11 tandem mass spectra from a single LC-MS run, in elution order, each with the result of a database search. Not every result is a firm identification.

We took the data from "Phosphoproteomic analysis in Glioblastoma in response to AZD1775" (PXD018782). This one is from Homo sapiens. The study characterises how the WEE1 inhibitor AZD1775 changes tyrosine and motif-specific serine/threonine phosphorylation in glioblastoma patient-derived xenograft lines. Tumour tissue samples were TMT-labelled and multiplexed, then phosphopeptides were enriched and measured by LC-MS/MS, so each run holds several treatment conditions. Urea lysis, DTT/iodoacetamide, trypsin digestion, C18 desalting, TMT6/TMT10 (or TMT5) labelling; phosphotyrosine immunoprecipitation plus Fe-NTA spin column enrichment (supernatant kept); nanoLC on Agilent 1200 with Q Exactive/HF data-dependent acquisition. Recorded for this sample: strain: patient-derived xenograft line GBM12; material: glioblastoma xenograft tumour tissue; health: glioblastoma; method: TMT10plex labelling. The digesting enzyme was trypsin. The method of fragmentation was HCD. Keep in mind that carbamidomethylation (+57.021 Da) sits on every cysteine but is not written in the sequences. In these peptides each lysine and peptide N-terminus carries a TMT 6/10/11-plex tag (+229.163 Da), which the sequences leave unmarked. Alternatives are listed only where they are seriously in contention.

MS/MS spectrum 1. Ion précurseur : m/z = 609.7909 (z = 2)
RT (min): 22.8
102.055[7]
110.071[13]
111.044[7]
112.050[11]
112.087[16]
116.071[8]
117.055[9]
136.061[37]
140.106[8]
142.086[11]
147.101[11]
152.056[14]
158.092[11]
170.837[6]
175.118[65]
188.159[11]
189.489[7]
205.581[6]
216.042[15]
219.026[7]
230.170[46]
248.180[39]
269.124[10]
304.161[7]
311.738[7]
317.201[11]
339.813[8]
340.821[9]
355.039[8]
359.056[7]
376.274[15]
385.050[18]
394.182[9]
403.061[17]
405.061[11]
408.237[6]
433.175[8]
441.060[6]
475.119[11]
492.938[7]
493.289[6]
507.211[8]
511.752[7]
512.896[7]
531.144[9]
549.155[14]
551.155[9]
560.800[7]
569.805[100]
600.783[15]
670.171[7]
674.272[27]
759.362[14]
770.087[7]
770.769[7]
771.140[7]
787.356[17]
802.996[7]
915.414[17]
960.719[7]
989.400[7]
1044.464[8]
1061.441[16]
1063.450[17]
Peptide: SY(ph)NLQER
Posterior probability: 0.98
Elemental formula: C46[13C]4H81N13[15N]O19P
Calculated monoisotopic mass: 1217.5645 Da
Intensity explained: 32%
Bond coverage: 5 of 6
Precursor neutral mass: 1217.567 Da
Residues whose order the peaks leave open: Y2-N3
Fragment assignments:
175.118: y1
304.161: y2
317.201: b1
674.272: b3
787.356: b4
915.414: b5
1044.464: b6
158.092: y1-NH3
759.362: a4
560.800: prec-H3PO4 2+
600.783: prec-H2O 2+
102.055: imm(E)
112.087: imm(R-NH3)
216.042: imm(Y(ph))
230.170: tag ion

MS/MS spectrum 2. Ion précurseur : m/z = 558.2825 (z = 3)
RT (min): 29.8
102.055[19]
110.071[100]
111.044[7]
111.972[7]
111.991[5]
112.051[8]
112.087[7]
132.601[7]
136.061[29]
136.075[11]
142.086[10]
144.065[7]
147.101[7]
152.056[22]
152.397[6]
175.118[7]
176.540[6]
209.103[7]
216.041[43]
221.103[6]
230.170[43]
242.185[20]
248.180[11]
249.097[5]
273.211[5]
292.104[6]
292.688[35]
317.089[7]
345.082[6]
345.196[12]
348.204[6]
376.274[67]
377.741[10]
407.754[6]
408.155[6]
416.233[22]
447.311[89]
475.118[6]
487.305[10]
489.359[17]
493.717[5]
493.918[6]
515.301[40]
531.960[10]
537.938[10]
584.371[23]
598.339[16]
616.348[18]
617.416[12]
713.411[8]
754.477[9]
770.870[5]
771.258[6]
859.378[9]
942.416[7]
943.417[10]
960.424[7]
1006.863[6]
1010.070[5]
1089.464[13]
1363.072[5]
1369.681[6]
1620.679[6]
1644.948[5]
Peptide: DAVTY(ph)TEHAK
Posterior probability: 0.99
Elemental formula: C65[13C]8H116N15[15N]2O25P
Calculated monoisotopic mass: 1671.8275 Da
Intensity explained: 65%
Bond coverage: 9 of 9
Precursor neutral mass: 1671.826 Da
Residues whose order the peaks leave open: none
Fragment assignments:
376.274: y1
447.311: y2
584.371: y3
292.688: y3 2+
713.411: y4
345.196: b1
416.233: b2
515.301: b3
616.348: b4
859.378: b5
960.424: b6
1089.464: b7
348.204: y4-H2O 2+
598.339: b4-H2O
942.416: b6-H2O
487.305: a3
209.103: int(HA)
317.089: int(TY(ph)-CO)
345.082: int(TY(ph))
102.055: imm(E)
110.071: imm(H)
136.075: imm(Y)
216.041: imm(Y(ph))
230.170: tag ion

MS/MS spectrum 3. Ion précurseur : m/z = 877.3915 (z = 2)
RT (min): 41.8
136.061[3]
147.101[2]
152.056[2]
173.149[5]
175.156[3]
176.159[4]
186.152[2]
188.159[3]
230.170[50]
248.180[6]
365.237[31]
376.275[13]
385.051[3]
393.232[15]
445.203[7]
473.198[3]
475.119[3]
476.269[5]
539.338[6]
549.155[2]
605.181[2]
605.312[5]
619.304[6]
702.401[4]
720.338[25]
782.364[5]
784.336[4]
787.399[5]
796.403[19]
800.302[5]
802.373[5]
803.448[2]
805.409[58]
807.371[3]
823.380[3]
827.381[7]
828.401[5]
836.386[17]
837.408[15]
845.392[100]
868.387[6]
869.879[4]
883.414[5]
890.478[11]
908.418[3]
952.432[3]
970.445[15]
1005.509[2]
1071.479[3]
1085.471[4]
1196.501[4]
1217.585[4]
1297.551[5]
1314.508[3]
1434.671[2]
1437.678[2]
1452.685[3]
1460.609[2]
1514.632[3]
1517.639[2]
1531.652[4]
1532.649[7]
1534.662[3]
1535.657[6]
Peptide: YM(ox)EDSTY(ph)YK
Posterior probability: 0.55
Competing matches: YM(ox)EDSTYY(ph)K [0.45]
Precursor neutral mass: 1752.768 Da
Fragment assignments for the first candidate:
376.275: y1
539.338: y2
782.364: y3
883.414: y4
970.445: y5
1085.471: y6
393.232: b1
784.336: b4
952.432: y5-H2O
1196.501: y7-H2O
1297.551: y8-CH4SO
476.269: b2-CH4SO
605.312: b3-CH4SO
720.338: b4-CH4SO
807.371: b5-CH4SO
908.418: b6-CH4SO
1314.508: b8-CH4SO
365.237: a1
828.401: prec-H3PO4 2+
845.392: prec-CH4SO 2+
868.387: prec-H2O 2+
230.170: tag ion

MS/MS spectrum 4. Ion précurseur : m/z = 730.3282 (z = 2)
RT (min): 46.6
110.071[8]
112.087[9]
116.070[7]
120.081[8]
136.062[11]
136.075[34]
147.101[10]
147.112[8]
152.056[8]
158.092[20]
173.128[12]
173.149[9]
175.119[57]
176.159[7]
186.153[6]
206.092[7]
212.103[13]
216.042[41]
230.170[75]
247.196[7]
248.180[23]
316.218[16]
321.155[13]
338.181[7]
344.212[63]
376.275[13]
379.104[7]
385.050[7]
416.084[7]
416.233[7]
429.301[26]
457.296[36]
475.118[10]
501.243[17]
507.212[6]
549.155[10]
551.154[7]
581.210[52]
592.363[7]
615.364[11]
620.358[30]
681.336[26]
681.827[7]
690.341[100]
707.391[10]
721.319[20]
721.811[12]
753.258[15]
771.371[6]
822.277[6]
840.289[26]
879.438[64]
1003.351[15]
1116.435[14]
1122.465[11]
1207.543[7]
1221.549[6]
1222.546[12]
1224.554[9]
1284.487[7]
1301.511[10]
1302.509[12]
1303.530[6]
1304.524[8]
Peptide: NLYSGDY(ph)YR
Posterior probability: 0.99
Elemental formula: C60[13C]4H92N14[15N]O22P
Calculated monoisotopic mass: 1458.6384 Da
Intensity explained: 62%
Bond coverage: 7 of 8
Precursor neutral mass: 1458.642 Da
Residues whose order the peaks leave open: G5-D6
Fragment assignments:
175.119: y1
338.181: y2
581.210: y3
753.258: y5
840.289: y6
1003.351: y7
1116.435: y8
344.212: b1
457.296: b2
620.358: b3
707.391: b4
879.438: b6
1122.465: b7
158.092: y1-NH3
321.155: y2-NH3
822.277: y6-H2O
316.218: a1
429.301: a2
592.363: a3
681.336: prec-H3PO4 2+
721.319: prec-H2O 2+
721.811: prec-NH3 2+
416.084: int(GDY(ph))
112.087: imm(R-NH3)
136.075: imm(Y)
216.042: imm(Y(ph))
230.170: tag ion

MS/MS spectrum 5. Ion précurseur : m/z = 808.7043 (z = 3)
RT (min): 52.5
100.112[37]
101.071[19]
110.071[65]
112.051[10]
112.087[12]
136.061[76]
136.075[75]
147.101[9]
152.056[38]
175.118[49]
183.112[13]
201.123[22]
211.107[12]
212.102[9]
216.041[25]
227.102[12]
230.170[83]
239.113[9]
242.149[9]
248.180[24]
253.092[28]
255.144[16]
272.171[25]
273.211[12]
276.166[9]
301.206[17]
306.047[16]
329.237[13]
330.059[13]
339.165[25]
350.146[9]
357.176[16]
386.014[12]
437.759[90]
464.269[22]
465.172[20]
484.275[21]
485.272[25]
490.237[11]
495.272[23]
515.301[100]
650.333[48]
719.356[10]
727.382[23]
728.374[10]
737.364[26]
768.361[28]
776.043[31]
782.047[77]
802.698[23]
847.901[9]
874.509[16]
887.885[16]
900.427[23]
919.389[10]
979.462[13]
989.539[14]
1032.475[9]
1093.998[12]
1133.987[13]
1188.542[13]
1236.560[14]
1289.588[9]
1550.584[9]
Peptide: AYADSYY(ph)YEDGGMKPR
Posterior probability: 0.65
Competing matches: AYADSYYY(ph)EDGGMKPR [0.30]
Precursor neutral mass: 2423.091 Da
Fragment assignments for the first candidate:
175.118: y1
272.171: y2
874.509: y6
437.759: y6 2+
989.539: y7
495.272: y7 2+
887.885: y12 2+
301.206: b1
464.269: b2
650.333: b4
737.364: b5
900.427: b6
1550.584: b10
255.144: y2-NH3
719.356: b5-H2O
273.211: a1
776.043: prec-H3PO4 3+
802.698: prec-H2O 3+
112.087: imm(R-NH3)
136.075: imm(Y)
216.041: imm(Y(ph))
230.170: tag ion

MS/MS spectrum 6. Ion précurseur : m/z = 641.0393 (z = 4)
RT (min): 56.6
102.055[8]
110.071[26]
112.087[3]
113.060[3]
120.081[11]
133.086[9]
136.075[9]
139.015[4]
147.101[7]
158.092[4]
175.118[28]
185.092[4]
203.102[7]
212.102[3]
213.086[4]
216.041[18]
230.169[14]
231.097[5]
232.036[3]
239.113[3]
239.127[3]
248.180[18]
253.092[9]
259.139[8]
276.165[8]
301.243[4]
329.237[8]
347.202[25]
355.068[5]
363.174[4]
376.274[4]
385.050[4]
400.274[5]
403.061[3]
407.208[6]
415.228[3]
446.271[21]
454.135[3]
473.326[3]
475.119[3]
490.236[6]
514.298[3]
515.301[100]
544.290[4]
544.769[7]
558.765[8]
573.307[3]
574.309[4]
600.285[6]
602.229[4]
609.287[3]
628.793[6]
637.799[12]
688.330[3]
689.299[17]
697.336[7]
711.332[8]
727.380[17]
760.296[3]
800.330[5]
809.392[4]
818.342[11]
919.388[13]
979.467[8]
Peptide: IADPEHDHT(ph)GFLTEY(ph)VATR
Posterior probability: 0.85
Competing matches: none of these [0.15]
Elemental formula: C104[13C]4H164N27[15N]O40P2
Calculated monoisotopic mass: 2560.1239 Da
Intensity explained: 39%
Bond coverage: 7 of 18
Precursor neutral mass: 2560.128 Da
Residues whose order the peaks leave open: I1-L12
Fragment assignments:
175.118: y1
276.165: y2
347.202: y3
446.271: y4
689.299: y5
818.342: y6
919.388: y7
158.092: y1-NH3
259.139: y2-NH3
800.330: y6-H2O
102.055: imm(E)
110.071: imm(H)
112.087: imm(R-NH3)
120.081: imm(F)
136.075: imm(Y)
216.041: imm(Y(ph))
230.169: tag ion

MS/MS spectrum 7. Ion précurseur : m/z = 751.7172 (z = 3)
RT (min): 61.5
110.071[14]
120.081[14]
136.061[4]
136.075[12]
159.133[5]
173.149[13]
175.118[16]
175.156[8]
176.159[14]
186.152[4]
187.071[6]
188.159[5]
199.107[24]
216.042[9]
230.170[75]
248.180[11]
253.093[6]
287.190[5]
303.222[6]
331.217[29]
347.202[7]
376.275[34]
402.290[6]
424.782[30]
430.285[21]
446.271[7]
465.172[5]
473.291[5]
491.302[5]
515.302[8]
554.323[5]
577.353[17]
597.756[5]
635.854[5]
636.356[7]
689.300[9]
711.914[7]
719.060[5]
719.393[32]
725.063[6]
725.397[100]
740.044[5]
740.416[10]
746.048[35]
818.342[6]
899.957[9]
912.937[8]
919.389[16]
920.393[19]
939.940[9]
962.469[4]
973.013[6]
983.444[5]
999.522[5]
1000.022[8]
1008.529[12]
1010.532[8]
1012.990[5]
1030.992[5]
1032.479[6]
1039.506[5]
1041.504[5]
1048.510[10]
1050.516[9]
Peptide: TVFYY(ph)YGSDKDK
Posterior probability: 0.90
Competing matches: TVFY(ph)YYGSDKDK [0.05]
Elemental formula: C94[13C]12H157N17[15N]3O31P
Calculated monoisotopic mass: 2252.1375 Da
Intensity explained: 41%
Bond coverage: 9 of 11
Precursor neutral mass: 2252.130 Da
Residues whose order the peaks leave open: G7-D9
Fragment assignments for the first candidate:
376.275: y1
491.302: y2
424.782: y3 2+
554.323: y6 2+
635.854: y7 2+
331.217: b1
430.285: b2
577.353: b3
740.416: b4
983.444: b5
473.291: y2-H2O
303.222: a1
402.290: a2
719.060: prec-H3PO4 3+
746.048: prec-NH3 3+
120.081: imm(F)
136.075: imm(Y)
216.042: imm(Y(ph))
230.170: tag ion
636.356: y7 2+ isotope

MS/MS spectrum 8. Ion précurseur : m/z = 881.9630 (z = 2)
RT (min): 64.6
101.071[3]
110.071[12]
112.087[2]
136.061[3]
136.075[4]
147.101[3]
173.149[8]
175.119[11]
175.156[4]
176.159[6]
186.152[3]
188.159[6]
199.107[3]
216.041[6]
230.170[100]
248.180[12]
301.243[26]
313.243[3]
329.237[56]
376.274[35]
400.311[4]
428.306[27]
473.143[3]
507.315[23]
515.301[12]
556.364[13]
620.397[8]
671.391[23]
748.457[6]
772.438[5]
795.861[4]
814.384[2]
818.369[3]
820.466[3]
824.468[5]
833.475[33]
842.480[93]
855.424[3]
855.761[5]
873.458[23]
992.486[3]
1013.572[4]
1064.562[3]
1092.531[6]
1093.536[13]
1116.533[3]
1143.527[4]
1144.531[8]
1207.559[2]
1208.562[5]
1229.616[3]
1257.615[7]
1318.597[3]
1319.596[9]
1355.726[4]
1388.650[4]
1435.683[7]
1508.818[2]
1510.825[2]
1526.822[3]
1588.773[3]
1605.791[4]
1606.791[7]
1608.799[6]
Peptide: VVQDTY(ph)QIMK
Posterior probability: 0.99
Elemental formula: C70[13C]8H130N15[15N]2O24PS
Calculated monoisotopic mass: 1761.9142 Da
Intensity explained: 49%
Bond coverage: 9 of 9
Precursor neutral mass: 1761.911 Da
Residues whose order the peaks leave open: none
Fragment assignments:
376.274: y1
507.315: y2
620.397: y3
748.457: y4
1092.531: y6
1207.559: y7
329.237: b1
428.306: b2
556.364: b3
671.391: b4
772.438: b5
1143.527: b7
1318.597: y8-NH3
301.243: a1
400.311: a2
473.143: int(TY(ph)Q)
101.071: imm(Q)
136.075: imm(Y)
216.041: imm(Y(ph))
230.170: tag ion

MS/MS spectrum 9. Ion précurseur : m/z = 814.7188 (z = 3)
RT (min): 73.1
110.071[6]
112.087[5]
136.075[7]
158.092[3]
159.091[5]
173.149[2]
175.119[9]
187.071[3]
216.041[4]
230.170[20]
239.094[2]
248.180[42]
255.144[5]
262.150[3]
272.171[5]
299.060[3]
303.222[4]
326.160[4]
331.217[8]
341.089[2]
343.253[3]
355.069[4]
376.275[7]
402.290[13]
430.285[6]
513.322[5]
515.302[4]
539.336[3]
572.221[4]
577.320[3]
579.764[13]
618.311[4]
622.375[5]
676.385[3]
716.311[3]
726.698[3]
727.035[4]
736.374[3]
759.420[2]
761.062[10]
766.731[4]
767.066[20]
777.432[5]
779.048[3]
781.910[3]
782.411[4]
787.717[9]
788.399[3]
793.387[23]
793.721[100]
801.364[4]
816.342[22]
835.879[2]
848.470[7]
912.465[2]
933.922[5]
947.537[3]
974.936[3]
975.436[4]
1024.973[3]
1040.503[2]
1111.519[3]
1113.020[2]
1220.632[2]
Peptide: TVM(ox)YTAVGSEWRPFGY(ph)PR
Posterior probability: 0.99
Elemental formula: C106[13C]4H162N26[15N]O32PS
Calculated monoisotopic mass: 2441.1442 Da
Intensity explained: 40%
Bond coverage: 11 of 17
Precursor neutral mass: 2441.135 Da
Residues whose order the peaks leave open: Y4-T5, G8-E10, W11-R12, P13-F14, G15-Y16
Fragment assignments:
175.119: y1
272.171: y2
572.221: y4
816.342: y6
579.764: y8 2+
716.311: y11 2+
801.364: y13 2+
331.217: b1
430.285: b2
577.320: b3
912.465: b6
158.092: y1-NH3
255.144: y2-NH3
513.322: b3-CH4SO
676.385: b4-CH4SO
777.432: b5-CH4SO
848.470: b6-CH4SO
947.537: b7-CH4SO
1220.632: b10-CH4SO
303.222: a1
402.290: a2
793.387: prec-CH4SO 3+
112.087: imm(R-NH3)
136.075: imm(Y)
159.091: imm(W)
216.041: imm(Y(ph))
230.170: tag ion

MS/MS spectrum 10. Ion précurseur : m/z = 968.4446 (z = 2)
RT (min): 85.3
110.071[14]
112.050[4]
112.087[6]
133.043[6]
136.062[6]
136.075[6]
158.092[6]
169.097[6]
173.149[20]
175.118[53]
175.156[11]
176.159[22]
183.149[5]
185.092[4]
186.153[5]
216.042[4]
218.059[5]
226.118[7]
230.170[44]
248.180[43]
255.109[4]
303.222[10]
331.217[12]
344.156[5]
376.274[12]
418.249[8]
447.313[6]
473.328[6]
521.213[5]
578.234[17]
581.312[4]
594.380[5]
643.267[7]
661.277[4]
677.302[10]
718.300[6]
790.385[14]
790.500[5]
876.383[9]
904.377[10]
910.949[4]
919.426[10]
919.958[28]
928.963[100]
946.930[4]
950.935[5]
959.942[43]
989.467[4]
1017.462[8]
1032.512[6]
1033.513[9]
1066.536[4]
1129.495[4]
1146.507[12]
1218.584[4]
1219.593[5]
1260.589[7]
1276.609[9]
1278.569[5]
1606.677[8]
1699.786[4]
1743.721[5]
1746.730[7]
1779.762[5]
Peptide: TSY(ph)GWIEIVGCADR
Posterior probability: 0.99
Elemental formula: C79[13C]4H128N20[15N]O28PS
Calculated monoisotopic mass: 1934.8801 Da
Intensity explained: 39%
Bond coverage: 11 of 13
Precursor neutral mass: 1934.875 Da
Residues whose order the peaks leave open: C11-D13
Fragment assignments:
175.118: y1
521.213: y4
578.234: y5
677.302: y6
790.385: y7
919.426: y8
1032.512: y9
1218.584: y10
331.217: b1
418.249: b2
661.277: b3
718.300: b4
904.377: b5
1017.462: b6
1146.507: b7
158.092: y1-NH3
344.156: y3-NH3
643.267: b3-H2O
303.222: a1
876.383: a5
989.467: a6
112.087: imm(R-NH3)
133.043: imm(C(cam))
136.075: imm(Y)
216.042: imm(Y(ph))
230.170: tag ion
1219.593: y10 isotope

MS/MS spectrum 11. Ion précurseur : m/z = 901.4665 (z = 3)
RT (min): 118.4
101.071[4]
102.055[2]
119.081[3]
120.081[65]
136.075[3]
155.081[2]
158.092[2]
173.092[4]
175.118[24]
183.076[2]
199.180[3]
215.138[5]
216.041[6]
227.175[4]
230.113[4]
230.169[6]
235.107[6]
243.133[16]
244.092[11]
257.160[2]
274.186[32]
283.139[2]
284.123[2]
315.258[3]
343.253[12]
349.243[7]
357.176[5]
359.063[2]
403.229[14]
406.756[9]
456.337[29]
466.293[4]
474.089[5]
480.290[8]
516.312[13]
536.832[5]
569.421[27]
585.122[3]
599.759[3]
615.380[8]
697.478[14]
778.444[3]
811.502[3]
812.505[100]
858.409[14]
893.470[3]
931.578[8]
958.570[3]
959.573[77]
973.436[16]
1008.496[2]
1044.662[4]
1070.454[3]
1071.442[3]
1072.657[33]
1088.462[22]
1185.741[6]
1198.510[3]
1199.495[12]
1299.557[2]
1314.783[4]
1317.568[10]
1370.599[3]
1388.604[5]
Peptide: LIIQDFILEATQDDY(ph)VLEVR
Posterior probability: 0.99
Elemental formula: C117[13C]4H194N26[15N]O40P
Calculated monoisotopic mass: 2701.3819 Da
Intensity explained: 91%
Bond coverage: 18 of 19
Precursor neutral mass: 2701.378 Da
Residues whose order the peaks leave open: T11-Q12
Fragment assignments:
175.118: y1
274.186: y2
403.229: y3
516.312: y4
615.380: y5
858.409: y6
973.436: y7
1088.462: y8
1317.568: y10
1388.604: y11
343.253: b1
456.337: b2
569.421: b3
697.478: b4
812.505: b5
959.573: b6
1072.657: b7
1185.741: b8
1314.783: b9
158.092: y1-NH3
257.160: y2-NH3
1070.454: y8-H2O
1071.442: y8-NH3
1198.510: y9-H2O
1199.495: y9-NH3
599.759: y9-H2O 2+
1299.557: y10-H2O
1370.599: y11-H2O
315.258: a1
931.578: a6
1044.662: a7
155.081: int(AT-H2O)
173.092: int(AT)
199.180: int(II-CO)
215.138: int(LE-CO)
227.175: int(II)
230.113: int(TQ)
243.133: int(LE)
244.092: int(QD)
357.176: int(IQD)
359.063: int(DY(ph))
474.089: int(DDY(ph))
101.071: imm(Q)
102.055: imm(E)
120.081: imm(F)
136.075: imm(Y)
216.041: imm(Y(ph))
230.169: tag ion